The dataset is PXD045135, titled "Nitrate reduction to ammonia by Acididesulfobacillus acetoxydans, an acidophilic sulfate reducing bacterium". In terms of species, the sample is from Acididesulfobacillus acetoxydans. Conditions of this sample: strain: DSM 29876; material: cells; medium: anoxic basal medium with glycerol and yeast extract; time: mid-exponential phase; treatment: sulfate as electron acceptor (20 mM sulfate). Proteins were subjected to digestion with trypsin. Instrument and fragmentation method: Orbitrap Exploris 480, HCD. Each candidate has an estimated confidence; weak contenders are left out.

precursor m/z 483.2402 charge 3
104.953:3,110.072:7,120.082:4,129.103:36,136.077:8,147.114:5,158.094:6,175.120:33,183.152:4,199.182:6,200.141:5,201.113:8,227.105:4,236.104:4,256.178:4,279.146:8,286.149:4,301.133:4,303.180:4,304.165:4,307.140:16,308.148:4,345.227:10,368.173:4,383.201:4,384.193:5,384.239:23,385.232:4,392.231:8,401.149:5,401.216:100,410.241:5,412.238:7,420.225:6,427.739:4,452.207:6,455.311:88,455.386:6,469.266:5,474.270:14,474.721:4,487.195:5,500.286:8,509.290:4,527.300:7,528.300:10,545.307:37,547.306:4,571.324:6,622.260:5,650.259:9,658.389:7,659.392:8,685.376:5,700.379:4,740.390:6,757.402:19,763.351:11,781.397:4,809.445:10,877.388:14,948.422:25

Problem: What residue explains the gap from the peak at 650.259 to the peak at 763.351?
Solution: The interval measures 113.092 and matches leucine or isoleucine (L/I), residue mass 113.084.

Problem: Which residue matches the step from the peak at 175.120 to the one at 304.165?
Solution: They sit 129.045 apart, and that matches glutamate (E) (residue mass 129.043).

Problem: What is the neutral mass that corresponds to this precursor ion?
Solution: 1446.699 Da, from (m/z − 1.00728) × 3.

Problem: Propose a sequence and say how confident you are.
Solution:
#1 ADYHYLNAVPER, 0.99

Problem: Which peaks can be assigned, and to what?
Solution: 110.072 = imm. H, 136.077 = imm. Y, 158.094 = y1-NH3+, 175.120 = y1+, 201.113 = y3++, 286.149 = y2-H2O+, 304.165 = y2+, 383.201 = y3-H2O+, 384.193 = y3-NH3+, 401.216 = y3+, 474.721 = b8++, 487.195 = b4+, 500.286 = y4+, 571.324 = y5+, 650.259 = b5+, 685.376 = y6+, 763.351 = b6+, 877.388 = b7+, 948.422 = b8+